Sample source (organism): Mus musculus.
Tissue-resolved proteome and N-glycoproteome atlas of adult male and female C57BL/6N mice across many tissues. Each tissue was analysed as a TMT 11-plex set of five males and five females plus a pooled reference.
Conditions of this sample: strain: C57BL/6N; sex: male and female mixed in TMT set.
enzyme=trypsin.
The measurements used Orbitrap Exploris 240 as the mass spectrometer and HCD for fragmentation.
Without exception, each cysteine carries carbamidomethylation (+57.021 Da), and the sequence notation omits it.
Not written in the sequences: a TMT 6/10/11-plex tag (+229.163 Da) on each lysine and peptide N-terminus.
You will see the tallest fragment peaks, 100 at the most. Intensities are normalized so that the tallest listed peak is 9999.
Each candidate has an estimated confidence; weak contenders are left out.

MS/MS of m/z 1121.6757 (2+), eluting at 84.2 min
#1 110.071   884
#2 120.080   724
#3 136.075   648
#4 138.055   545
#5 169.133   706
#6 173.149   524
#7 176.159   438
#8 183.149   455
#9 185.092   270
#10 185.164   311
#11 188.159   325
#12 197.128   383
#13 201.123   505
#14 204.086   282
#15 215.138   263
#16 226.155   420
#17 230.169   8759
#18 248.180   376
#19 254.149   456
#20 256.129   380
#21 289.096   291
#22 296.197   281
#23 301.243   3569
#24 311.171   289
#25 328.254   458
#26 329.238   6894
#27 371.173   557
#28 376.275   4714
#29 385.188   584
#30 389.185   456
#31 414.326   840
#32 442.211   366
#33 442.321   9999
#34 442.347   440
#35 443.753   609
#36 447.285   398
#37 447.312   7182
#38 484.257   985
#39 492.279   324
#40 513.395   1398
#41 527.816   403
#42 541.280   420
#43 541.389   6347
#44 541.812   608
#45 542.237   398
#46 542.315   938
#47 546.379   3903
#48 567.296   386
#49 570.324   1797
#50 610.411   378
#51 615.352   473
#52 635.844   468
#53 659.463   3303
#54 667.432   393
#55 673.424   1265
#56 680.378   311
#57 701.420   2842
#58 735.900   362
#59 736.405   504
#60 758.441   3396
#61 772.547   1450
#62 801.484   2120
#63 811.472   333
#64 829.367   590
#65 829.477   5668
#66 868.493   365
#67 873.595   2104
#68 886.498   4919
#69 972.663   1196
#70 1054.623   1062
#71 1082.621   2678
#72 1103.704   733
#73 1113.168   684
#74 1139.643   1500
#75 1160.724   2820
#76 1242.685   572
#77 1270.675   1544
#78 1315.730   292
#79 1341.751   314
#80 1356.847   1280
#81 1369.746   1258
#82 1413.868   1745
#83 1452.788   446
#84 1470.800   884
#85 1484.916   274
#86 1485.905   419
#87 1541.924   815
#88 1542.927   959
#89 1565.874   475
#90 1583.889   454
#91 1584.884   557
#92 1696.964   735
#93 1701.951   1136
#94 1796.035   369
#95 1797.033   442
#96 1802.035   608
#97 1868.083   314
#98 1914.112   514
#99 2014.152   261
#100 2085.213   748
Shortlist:
1) VLVCGAGPVGMVTLLVAK [almost certain]
Formula: C96[13C]8H182N22[15N]2O25S2; Calculated mass: 2241.3358 Da; Matched intensity: 84%; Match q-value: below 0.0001; Source protein: Sorbitol dehydrogenase (Sord, Q64442); Protein positions: 176-193; Measured neutral mass: 2241.337 Da
Fragment assignments: 376.275: y1 | 447.312: y2 | 546.379: y3 | 659.463: y4 | 772.547: y5 | 873.595: y6 | 972.663: y7 | 1103.704: y8 | 1160.724: y9 | 1356.847: y11 | 1413.868: y12 | 1484.916: y13 | 1541.924: y14 | 1701.951: y15 | 1914.112: y17 | 329.238: b1 | 442.321: b2 | 541.389: b3 | 701.420: b4 | 758.441: b5 | 829.477: b6 | 886.498: b7 | 1082.621: b9 | 1139.643: b10 | 1270.675: b11 | 1369.746: b12 | 1470.800: b13 | 1583.889: b14 | 1696.964: b15 | 1796.035: b16 | 811.472: b6-H2O | 868.493: b7-H2O | 1452.788: b13-H2O | 1565.874: b14-H2O | 301.243: a1 | 414.326: a2 | 513.395: a3 | 673.424: a4 | 801.484: a6 | 1054.623: a9 | 1242.685: a11 | 1341.751: a12 | 1113.168: precursor-NH3++ | 169.133: int. PV-CO | 197.128: int. PV | 201.123: int. VT | 215.138: int. TL | 254.149: int. GPV | 289.096: int. CGA | 311.171: int. GPVG | 385.188: int. PVGM | 389.185: int. GMVT | 484.257: int. PVGMV | 230.169: intact tag | 1542.927: y14 13C | 1584.884: b14 13C | 1797.033: b16 13C